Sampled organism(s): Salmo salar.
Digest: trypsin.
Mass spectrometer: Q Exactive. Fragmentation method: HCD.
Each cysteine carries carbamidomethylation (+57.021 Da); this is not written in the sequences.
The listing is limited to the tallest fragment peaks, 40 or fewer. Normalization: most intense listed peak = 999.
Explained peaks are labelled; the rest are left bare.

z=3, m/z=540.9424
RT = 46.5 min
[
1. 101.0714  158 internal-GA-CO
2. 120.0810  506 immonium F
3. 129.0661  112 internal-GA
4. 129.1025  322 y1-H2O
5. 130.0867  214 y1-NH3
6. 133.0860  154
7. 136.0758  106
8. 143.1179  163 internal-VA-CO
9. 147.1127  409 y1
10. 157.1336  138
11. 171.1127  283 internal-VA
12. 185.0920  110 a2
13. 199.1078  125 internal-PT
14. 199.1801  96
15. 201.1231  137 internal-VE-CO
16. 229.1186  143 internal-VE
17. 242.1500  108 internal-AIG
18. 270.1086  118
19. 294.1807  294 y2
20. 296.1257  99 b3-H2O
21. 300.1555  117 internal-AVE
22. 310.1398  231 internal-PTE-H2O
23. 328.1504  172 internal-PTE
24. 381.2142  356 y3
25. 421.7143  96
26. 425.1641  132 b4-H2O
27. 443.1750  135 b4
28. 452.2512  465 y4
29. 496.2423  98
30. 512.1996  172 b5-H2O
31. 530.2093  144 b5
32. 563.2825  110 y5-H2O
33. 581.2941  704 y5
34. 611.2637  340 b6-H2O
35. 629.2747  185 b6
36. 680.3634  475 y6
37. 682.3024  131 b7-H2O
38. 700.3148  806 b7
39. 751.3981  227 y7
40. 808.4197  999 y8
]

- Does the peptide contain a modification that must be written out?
  None.

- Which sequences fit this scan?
  DPTESVAIGAVEASFK, confident

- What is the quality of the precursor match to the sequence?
  A theoretical m/z of 540.9420 puts the error at +0.7 ppm.

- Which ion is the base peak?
  m/z: 808.4197 | Ion: y8 | Description: the last 8 residues (GAVEASFK), charge 1+

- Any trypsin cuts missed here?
  No missed sites.